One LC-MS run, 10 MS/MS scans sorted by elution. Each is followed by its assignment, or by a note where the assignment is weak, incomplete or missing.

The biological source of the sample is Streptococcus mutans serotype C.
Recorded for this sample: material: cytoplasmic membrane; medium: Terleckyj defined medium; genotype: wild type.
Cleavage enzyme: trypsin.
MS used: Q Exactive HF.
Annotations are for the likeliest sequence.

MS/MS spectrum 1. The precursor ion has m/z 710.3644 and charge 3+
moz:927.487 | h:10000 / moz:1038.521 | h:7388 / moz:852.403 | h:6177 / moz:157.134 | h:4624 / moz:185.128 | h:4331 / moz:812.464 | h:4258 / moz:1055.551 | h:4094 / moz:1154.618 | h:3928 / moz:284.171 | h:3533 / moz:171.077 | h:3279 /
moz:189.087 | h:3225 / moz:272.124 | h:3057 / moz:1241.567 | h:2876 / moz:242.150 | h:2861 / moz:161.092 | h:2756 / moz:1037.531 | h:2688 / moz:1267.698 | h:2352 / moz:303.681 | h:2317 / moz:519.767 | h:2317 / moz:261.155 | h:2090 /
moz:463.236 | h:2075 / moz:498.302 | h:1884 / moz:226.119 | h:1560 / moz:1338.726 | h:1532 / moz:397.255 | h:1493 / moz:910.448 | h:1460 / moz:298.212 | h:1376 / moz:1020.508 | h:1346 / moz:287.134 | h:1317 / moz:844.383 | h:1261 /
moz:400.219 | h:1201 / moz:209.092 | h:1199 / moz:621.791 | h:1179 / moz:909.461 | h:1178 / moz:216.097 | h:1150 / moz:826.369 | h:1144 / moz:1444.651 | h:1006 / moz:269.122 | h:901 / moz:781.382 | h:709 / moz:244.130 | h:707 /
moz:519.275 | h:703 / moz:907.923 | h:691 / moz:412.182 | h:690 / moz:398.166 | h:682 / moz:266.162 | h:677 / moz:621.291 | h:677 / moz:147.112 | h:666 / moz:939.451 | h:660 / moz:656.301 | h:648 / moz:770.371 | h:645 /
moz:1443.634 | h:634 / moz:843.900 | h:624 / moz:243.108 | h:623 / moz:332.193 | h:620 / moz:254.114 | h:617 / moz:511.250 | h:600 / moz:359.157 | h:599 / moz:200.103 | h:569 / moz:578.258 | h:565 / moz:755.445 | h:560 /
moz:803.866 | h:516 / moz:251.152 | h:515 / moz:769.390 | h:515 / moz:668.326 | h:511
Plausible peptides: no confident match
Observed mass: 2128.071 Da

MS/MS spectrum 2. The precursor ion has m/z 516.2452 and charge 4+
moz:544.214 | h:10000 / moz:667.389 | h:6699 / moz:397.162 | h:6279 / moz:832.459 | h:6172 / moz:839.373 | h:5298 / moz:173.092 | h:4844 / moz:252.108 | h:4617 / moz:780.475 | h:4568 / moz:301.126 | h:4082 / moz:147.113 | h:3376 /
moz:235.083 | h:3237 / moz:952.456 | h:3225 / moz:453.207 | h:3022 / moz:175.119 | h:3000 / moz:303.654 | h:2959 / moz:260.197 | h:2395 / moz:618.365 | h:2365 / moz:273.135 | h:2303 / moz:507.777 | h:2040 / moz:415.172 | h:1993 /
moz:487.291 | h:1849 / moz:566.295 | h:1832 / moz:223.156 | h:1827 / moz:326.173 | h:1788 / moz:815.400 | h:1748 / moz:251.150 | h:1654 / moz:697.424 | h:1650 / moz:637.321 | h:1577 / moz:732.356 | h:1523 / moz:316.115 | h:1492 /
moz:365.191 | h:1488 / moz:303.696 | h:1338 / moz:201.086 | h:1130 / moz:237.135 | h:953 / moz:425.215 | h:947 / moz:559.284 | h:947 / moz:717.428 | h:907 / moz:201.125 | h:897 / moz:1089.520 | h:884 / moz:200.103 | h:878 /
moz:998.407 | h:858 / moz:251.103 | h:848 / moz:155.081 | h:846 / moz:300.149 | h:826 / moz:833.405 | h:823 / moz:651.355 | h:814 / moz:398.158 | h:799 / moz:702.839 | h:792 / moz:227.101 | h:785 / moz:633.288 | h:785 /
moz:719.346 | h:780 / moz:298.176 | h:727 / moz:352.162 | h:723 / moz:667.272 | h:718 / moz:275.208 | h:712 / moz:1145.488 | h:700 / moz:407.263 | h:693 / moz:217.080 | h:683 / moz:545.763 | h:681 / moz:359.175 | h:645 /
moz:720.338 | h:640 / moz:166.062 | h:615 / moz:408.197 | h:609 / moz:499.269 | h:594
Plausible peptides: unknown
Observed mass: 2060.952 Da

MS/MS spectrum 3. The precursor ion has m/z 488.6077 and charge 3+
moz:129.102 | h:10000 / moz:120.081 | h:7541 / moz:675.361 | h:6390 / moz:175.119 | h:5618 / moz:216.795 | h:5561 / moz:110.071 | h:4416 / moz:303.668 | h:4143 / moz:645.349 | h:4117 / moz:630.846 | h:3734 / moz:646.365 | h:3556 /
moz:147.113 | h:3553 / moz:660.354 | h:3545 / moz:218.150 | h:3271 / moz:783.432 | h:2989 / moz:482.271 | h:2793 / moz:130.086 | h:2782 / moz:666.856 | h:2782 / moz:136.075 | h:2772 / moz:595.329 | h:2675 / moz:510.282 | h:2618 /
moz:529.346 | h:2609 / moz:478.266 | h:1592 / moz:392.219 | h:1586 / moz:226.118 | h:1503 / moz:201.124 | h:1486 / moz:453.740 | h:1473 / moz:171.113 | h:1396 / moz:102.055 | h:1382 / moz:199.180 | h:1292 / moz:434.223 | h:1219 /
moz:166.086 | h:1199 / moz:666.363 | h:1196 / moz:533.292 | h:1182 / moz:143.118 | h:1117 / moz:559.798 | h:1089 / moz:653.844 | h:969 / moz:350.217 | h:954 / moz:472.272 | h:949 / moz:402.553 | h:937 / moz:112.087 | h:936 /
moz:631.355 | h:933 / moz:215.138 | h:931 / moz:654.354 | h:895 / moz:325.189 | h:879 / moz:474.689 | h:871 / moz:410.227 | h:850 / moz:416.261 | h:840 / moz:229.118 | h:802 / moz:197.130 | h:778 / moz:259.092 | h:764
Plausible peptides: unassigned
Observed mass: 1462.801 Da

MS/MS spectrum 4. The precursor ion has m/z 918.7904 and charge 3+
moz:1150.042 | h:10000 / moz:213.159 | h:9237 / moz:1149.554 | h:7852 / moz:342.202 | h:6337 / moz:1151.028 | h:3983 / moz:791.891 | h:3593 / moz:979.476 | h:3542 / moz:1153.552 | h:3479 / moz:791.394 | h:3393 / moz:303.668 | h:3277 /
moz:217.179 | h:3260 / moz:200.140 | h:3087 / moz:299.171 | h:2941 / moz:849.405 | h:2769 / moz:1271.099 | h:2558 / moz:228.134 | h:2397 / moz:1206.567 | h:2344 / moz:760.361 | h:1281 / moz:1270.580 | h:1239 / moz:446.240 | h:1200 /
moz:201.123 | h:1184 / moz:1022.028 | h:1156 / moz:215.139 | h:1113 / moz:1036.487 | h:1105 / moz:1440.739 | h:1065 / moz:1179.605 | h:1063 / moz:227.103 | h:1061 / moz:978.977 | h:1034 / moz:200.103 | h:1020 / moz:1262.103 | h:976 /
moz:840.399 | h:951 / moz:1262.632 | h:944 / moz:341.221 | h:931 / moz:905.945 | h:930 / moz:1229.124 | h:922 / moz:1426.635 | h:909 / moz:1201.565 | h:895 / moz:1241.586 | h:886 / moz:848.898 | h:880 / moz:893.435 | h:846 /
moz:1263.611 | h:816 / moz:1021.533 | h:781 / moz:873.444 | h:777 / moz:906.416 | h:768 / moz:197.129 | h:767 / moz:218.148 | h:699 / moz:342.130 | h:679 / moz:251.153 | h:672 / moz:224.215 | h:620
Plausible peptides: no confident match
Observed mass: 2753.349 Da

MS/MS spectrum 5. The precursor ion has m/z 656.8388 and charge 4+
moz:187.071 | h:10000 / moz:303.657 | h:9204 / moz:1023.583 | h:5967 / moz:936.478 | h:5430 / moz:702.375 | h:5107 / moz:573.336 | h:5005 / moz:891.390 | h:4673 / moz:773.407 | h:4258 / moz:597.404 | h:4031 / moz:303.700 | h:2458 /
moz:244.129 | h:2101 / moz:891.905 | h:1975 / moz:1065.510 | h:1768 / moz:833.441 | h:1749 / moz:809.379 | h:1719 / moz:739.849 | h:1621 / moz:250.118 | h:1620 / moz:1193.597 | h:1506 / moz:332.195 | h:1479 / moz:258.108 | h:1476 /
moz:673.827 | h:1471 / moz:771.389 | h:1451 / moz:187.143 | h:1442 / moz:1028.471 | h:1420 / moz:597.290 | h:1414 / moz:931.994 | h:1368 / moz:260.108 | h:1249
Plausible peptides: not identified
Observed mass: 2623.326 Da

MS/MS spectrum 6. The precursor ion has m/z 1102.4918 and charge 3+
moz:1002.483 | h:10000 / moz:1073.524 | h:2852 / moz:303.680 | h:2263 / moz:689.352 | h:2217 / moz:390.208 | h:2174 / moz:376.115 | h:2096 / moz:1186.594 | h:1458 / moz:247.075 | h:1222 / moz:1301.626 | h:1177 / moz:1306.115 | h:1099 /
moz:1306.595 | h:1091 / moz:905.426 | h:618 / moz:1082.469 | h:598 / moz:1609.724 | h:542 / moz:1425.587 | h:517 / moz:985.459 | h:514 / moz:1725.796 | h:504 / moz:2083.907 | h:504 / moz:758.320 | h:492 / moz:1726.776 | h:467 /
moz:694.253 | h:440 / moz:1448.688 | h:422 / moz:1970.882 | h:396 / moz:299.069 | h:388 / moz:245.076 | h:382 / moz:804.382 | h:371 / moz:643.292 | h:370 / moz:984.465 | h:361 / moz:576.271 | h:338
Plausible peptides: unknown
Observed mass: 3304.454 Da

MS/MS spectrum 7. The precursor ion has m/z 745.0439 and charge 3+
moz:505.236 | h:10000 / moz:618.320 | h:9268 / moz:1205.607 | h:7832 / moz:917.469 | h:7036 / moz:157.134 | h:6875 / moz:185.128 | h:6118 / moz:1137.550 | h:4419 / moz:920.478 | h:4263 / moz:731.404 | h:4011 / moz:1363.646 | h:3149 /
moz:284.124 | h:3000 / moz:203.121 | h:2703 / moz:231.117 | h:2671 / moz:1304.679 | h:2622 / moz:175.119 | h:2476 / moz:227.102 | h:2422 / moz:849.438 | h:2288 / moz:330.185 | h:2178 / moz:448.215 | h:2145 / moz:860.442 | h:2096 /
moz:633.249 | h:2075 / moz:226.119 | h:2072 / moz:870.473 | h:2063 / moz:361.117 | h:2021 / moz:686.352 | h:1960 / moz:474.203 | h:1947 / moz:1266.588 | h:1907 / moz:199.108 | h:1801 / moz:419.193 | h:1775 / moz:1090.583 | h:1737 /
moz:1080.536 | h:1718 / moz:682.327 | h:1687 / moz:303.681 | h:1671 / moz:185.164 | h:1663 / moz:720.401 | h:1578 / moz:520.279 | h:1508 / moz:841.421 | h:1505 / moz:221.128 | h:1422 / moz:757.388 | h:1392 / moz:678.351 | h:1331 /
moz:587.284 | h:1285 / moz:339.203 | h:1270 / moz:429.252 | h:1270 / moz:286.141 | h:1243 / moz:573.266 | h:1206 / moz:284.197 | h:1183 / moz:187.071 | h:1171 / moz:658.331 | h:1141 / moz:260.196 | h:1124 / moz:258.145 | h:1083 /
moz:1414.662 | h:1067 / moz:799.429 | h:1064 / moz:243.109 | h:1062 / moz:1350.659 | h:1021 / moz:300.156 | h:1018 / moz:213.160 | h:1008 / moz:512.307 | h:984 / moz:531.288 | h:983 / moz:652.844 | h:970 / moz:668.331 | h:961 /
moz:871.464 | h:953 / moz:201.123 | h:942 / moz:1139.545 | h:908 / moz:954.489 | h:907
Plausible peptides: unassigned
Observed mass: 2232.110 Da
Several fragments fit a peptide of similar m/z: AIVDGLAESIMELK [z=2] - 185.13 b2; 260.20 y2; 284.20 b3; 520.28 y4; 720.40 y6; 849.44 y7; 920.48 y8; 1090.58 y10; 1205.61 y11; 1304.68 y12

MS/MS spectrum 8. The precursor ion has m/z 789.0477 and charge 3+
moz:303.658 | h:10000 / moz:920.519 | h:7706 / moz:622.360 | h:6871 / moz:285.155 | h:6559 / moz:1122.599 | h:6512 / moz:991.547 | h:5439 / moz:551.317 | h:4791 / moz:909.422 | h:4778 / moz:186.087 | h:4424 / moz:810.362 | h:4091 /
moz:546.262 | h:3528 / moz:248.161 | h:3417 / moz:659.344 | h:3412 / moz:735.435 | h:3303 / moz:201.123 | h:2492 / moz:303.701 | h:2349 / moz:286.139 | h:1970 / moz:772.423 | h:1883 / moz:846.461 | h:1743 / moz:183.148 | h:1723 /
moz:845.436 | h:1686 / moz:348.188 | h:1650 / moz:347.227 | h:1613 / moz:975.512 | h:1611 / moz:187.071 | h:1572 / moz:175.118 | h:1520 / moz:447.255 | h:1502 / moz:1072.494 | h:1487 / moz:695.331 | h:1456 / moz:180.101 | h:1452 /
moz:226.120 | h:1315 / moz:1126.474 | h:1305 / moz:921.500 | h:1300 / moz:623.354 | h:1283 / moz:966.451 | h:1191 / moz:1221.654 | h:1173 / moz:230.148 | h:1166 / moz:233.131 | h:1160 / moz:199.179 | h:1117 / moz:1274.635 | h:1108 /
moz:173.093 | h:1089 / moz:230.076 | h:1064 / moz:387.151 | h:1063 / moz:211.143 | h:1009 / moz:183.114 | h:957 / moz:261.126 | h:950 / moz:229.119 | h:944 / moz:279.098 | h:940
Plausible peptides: no peptide assigned
Observed mass: 2364.121 Da

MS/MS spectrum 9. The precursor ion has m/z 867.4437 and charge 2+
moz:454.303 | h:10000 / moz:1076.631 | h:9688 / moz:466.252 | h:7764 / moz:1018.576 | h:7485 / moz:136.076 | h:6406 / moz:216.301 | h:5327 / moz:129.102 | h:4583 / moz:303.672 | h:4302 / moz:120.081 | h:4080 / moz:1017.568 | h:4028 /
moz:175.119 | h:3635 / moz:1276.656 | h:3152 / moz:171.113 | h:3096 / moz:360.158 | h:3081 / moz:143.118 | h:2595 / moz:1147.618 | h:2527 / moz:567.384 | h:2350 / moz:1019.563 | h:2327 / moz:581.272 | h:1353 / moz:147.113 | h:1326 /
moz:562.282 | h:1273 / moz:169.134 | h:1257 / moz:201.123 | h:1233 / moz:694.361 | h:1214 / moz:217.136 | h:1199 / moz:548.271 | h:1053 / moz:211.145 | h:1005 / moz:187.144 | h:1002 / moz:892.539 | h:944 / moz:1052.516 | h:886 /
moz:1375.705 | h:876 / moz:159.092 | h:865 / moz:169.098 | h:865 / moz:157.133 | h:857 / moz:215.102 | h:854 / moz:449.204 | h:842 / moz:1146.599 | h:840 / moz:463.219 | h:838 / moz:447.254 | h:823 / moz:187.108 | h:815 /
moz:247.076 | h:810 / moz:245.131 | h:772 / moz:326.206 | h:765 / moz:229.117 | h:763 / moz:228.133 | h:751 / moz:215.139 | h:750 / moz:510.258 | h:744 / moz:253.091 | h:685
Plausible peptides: none found
Observed mass: 1732.873 Da

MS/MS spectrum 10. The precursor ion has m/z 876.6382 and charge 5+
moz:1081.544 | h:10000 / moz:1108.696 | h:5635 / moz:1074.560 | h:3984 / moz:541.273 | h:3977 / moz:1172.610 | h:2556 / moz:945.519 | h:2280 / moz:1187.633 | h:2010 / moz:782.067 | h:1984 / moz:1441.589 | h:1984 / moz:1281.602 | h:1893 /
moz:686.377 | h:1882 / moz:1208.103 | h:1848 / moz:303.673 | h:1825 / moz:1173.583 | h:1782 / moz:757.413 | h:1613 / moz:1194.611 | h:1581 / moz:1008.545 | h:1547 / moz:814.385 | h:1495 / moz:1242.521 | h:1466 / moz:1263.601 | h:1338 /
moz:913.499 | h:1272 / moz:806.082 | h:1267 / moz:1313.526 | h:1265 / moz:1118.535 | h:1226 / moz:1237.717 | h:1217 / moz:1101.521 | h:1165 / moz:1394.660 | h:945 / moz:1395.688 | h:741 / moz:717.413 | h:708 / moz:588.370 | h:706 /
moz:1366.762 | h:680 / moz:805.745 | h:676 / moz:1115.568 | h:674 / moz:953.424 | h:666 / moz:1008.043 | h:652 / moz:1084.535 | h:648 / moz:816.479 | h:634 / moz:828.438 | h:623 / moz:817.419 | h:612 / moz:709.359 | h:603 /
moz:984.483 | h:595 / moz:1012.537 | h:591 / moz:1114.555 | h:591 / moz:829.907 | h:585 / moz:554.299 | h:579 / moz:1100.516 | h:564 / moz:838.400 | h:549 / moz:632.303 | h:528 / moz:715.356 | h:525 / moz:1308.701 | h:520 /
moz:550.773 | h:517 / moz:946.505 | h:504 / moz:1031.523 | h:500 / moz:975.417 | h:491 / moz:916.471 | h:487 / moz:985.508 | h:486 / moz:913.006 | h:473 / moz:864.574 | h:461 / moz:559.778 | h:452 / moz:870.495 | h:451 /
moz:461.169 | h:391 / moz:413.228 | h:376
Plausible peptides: no confident match
Observed mass: 4378.155 Da